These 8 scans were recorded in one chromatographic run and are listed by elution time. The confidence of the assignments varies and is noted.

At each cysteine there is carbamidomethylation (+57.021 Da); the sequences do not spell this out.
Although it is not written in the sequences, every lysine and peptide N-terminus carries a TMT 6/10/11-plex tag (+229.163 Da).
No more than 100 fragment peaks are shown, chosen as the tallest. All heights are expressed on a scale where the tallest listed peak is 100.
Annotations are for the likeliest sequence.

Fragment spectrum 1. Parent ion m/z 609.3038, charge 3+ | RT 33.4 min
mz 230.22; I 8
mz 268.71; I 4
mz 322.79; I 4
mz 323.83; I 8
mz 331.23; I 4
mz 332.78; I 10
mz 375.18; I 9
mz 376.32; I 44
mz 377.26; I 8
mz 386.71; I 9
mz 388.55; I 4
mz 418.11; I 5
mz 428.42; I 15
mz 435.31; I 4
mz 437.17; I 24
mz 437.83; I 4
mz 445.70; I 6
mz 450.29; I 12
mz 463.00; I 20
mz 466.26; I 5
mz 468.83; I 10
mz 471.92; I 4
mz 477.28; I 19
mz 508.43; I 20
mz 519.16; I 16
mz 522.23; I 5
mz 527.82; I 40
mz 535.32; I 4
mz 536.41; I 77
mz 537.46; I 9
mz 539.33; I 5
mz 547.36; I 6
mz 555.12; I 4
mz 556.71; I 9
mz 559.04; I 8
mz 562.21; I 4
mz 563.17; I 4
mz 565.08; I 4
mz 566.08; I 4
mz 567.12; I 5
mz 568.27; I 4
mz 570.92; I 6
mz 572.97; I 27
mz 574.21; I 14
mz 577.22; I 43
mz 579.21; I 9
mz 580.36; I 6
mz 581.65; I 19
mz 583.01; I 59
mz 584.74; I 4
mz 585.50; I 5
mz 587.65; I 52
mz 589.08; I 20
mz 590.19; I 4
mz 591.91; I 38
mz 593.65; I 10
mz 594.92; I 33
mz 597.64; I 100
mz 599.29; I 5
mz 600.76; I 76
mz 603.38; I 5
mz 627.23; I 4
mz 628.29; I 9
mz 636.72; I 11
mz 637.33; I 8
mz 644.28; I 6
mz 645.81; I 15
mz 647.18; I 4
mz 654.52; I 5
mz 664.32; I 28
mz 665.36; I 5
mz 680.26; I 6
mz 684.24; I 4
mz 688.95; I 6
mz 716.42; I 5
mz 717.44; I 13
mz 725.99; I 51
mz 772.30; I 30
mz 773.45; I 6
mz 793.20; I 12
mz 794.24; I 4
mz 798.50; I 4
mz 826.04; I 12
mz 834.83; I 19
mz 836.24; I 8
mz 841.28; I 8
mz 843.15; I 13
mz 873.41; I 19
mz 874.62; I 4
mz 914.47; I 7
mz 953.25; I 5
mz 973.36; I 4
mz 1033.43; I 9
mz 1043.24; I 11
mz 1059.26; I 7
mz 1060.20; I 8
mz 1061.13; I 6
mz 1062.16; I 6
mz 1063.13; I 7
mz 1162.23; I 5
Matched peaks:
332.78  y3++
376.32  y1
377.26  y1 M+1
386.71  b5++
428.42  b6-H2O++
437.17  b6++
450.29  b2
477.28  y5++
508.43  b7-H2O++
527.82  y6++
536.41  y2
537.46  y2 M+1
547.36  b3
572.97  b8-H2O++
581.65  b8++
591.91  y7++
636.72  b9-H2O++
644.28  b4
645.81  b9++
664.32  y3
665.36  y3 M+1
688.95  y9++
717.44  y10++
725.99  b10++
772.30  b5
773.45  b5 M+1
793.20  y4
794.24  y4 M+1
873.41  b6
953.25  y5
1033.43  b7
Putative peptide: YGPPQTCEQCK
Match probability: 0.99
Explained intensity: 43% | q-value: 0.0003

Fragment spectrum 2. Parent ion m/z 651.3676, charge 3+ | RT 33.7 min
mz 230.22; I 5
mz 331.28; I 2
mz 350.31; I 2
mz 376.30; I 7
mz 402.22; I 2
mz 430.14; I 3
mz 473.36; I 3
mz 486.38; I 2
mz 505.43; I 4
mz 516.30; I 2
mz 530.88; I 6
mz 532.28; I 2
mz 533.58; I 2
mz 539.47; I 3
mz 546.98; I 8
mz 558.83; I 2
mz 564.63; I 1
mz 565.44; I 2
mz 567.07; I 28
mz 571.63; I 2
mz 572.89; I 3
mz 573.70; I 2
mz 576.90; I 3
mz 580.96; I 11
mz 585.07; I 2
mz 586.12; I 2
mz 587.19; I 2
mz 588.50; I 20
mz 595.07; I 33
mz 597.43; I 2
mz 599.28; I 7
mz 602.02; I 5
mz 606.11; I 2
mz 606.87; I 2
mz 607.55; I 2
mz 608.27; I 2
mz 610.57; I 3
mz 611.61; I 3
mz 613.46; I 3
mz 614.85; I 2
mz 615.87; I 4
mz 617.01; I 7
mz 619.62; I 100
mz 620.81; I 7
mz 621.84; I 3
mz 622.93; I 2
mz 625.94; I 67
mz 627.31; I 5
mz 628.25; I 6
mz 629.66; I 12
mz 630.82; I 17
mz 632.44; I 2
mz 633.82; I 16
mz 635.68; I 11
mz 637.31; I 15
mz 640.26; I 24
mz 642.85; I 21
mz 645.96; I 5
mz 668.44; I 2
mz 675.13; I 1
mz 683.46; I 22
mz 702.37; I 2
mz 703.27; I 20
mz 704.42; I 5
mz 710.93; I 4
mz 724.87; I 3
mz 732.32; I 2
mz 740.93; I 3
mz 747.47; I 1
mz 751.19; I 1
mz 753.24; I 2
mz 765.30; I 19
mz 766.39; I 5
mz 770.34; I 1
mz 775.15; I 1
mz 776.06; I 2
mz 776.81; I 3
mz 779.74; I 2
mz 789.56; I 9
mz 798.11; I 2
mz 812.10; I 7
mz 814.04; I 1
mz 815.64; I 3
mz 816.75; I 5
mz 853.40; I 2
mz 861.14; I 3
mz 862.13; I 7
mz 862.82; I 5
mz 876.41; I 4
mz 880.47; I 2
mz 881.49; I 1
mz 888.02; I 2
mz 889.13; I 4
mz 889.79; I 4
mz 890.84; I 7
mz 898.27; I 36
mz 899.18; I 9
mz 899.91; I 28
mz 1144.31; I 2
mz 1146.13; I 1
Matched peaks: no assignments
Putative peptide: unassigned

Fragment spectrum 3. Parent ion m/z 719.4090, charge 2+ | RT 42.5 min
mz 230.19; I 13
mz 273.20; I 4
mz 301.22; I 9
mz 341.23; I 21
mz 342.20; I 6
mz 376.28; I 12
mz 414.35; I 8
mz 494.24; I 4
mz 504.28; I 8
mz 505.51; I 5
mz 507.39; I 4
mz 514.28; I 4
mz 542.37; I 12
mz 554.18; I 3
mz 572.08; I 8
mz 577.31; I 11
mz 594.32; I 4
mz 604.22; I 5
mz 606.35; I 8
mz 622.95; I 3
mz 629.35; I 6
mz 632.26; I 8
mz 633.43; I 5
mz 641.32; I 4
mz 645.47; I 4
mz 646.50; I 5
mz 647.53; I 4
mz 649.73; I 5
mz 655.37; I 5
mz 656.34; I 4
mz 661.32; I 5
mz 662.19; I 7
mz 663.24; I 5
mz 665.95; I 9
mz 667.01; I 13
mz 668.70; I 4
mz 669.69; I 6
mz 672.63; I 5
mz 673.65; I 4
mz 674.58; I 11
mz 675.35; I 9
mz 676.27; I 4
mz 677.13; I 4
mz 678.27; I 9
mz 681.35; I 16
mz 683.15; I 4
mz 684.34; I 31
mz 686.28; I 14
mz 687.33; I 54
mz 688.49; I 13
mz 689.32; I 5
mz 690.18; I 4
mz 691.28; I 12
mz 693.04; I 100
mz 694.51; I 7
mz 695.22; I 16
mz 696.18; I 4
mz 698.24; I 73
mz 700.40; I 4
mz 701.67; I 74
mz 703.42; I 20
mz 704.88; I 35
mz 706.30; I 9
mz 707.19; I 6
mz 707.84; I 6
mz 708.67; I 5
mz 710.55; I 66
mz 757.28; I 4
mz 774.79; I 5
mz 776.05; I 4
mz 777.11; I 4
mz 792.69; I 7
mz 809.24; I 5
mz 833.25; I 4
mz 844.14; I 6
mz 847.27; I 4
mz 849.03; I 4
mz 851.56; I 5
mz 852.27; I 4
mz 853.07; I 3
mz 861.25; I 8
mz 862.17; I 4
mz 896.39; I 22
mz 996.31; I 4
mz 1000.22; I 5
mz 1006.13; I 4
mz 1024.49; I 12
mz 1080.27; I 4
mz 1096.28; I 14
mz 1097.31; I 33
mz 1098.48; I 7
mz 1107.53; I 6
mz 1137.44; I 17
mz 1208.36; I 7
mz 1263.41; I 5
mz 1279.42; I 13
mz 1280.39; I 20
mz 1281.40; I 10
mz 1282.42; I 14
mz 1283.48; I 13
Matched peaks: no assignments
Putative peptide: unassigned

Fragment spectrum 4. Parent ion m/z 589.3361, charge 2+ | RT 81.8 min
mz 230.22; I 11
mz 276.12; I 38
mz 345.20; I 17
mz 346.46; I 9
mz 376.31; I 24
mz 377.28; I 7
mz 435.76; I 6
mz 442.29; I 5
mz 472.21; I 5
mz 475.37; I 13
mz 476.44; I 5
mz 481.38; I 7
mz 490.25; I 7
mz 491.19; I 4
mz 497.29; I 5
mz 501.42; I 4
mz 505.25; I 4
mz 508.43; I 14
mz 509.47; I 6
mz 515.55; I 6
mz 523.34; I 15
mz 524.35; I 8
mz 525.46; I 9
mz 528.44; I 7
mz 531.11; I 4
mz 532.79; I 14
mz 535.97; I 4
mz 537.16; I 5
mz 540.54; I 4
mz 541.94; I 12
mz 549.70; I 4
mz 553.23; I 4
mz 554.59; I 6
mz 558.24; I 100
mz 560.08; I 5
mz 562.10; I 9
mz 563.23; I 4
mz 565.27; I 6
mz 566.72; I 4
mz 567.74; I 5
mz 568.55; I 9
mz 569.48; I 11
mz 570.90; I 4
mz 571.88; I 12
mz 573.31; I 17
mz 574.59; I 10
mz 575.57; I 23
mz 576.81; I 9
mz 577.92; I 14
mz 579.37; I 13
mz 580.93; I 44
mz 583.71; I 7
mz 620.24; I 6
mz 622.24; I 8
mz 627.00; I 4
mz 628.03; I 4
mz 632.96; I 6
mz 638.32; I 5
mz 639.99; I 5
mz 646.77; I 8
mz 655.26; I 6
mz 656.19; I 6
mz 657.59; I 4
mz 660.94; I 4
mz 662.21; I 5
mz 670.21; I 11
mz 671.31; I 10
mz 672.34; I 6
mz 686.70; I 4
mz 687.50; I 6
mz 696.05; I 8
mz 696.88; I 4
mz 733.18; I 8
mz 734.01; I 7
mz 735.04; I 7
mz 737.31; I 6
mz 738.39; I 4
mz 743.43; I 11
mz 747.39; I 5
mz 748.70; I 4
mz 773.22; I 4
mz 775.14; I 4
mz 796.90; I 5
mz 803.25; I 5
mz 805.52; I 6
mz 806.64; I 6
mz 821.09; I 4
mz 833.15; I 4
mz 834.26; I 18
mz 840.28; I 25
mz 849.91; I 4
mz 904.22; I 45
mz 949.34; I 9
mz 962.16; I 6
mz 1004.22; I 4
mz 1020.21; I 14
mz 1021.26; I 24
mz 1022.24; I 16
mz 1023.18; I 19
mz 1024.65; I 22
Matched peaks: no assignments
Putative peptide: not identified

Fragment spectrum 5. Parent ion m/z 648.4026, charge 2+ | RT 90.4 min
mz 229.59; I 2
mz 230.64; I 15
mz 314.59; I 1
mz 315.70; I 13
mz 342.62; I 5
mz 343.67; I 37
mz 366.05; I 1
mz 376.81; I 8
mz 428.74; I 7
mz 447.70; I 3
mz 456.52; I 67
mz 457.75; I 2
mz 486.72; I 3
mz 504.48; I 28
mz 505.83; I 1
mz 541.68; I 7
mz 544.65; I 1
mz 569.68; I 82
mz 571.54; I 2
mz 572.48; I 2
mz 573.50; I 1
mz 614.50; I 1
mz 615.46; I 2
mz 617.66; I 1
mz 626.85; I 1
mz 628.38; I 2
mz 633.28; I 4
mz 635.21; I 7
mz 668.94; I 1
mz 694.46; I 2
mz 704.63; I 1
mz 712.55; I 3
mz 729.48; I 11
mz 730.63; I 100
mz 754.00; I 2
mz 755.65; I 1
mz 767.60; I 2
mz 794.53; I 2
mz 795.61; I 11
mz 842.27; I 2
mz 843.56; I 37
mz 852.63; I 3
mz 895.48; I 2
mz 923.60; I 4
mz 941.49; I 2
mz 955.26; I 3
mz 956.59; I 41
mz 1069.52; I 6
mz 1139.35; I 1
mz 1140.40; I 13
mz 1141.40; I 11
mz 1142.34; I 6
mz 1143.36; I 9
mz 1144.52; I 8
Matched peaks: no assignments
Putative peptide: unknown

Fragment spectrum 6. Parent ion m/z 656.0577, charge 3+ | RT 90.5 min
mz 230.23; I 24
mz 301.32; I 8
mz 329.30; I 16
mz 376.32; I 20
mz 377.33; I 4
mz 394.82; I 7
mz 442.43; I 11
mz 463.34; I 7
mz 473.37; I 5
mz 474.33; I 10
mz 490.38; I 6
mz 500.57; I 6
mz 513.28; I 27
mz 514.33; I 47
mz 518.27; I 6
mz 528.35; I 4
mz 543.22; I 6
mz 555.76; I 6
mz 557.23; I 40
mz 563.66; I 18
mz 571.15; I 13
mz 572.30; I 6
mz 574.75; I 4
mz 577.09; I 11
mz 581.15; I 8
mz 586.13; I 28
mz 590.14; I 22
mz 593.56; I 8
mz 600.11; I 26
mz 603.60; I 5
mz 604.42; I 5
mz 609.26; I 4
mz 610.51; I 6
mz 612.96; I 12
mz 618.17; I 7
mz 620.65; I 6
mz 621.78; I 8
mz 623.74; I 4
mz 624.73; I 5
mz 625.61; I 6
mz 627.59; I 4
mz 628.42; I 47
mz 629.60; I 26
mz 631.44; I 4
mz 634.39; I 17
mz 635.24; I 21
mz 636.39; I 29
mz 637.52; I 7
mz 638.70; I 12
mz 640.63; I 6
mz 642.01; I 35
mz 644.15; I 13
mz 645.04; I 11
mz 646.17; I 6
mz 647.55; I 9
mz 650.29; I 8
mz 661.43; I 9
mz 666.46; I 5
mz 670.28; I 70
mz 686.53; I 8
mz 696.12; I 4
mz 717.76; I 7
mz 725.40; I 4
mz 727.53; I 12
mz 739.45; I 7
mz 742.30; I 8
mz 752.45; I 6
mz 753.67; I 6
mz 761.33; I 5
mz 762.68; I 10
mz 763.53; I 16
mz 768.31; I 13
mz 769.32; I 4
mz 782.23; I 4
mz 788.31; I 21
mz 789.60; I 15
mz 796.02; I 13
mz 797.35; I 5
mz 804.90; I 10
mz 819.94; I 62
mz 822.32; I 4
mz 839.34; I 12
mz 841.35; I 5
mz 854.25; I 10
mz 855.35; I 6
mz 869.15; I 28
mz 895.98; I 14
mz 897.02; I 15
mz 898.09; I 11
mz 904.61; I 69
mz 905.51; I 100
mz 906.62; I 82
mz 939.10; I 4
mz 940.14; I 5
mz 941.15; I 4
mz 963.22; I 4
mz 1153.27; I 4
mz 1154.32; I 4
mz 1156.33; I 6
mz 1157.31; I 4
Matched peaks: no assignments
Putative peptide: no confident match

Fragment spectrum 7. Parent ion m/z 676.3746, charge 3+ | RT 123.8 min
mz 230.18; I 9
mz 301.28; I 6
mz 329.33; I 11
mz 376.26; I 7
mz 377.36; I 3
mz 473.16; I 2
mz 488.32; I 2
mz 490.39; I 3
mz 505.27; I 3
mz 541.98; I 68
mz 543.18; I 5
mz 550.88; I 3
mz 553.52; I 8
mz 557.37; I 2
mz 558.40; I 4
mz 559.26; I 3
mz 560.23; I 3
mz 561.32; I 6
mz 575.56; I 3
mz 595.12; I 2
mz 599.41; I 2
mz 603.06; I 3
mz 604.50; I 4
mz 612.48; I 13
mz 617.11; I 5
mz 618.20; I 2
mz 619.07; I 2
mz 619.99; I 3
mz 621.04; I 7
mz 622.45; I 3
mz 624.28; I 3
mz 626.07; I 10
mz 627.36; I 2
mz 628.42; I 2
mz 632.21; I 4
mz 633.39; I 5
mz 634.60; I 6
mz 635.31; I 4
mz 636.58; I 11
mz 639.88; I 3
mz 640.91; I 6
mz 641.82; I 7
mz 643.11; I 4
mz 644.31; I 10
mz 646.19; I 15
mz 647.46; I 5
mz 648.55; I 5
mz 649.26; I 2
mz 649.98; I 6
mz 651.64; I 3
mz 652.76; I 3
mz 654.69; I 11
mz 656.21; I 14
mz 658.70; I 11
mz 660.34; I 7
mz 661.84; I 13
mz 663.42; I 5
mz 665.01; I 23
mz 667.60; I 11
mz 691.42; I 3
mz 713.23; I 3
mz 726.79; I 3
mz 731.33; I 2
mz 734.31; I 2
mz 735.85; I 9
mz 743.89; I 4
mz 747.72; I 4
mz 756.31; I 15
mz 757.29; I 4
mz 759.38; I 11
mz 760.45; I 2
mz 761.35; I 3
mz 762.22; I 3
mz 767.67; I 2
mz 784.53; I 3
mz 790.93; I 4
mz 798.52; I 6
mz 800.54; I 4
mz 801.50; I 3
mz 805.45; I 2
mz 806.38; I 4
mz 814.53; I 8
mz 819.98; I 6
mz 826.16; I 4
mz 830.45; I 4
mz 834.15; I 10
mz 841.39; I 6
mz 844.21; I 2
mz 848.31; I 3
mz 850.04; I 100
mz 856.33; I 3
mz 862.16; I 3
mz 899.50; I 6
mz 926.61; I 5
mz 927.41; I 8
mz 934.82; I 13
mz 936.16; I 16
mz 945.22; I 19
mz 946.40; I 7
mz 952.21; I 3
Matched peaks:
329.33  b1
541.98  y9++
557.37  b3
560.23  y4
636.58  b10++
644.31  b4
731.33  b5
735.85  y13++
756.31  y6
757.29  y6 M+1
830.45  b6
834.15  b14++
850.04  y15++
945.22  b7
946.40  b7 M+1
Putative peptide: VPMSSVDLGRPVQAWR
Match probability: 0.99
Explained intensity: 38% | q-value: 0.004

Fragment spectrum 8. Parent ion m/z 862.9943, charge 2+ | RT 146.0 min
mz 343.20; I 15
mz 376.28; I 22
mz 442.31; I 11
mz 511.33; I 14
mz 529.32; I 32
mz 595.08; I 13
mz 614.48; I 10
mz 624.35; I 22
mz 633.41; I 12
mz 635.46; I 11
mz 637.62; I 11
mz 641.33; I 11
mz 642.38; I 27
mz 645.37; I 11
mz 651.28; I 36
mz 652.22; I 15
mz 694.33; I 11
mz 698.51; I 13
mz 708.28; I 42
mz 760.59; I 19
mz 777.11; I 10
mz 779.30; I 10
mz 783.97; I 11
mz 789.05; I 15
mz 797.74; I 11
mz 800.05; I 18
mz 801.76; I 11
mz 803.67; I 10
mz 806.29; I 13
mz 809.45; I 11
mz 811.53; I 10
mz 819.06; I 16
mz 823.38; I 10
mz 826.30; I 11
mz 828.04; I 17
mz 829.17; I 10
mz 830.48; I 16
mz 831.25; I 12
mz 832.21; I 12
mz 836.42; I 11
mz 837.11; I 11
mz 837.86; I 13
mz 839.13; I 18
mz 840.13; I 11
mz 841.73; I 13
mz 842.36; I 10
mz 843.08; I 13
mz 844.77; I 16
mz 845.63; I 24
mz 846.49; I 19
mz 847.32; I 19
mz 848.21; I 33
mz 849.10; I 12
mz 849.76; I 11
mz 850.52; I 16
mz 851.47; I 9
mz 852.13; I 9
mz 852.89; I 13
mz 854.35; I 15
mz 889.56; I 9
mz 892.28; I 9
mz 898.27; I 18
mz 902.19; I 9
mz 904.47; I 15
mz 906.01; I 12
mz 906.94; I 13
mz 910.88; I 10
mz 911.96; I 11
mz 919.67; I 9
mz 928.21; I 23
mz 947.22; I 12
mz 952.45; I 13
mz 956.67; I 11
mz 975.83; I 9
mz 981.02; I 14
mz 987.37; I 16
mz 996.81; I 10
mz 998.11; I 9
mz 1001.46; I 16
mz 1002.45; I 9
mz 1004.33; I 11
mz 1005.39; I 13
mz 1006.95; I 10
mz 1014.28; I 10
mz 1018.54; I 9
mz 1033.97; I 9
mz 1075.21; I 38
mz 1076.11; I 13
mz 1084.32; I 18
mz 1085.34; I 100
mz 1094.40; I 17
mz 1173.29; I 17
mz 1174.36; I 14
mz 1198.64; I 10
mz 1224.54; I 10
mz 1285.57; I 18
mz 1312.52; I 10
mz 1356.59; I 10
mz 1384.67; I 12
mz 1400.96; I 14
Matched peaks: no assignments
Putative peptide: unknown

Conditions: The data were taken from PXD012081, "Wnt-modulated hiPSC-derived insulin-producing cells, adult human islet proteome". The sample material stems from Homo sapiens. Experimental condition: run type: fraction series; material: hiPSC-derived pancreatic endocrine cells and adult pancreatic islets (mixed in TMT pool); extract: basic pH reversed-phase peptide fraction. The digesting enzyme was trypsin. MS/MS on Orbitrap Fusion, fragmentation by CID. The fragment scans are low resolution (about ±0.5 m/z).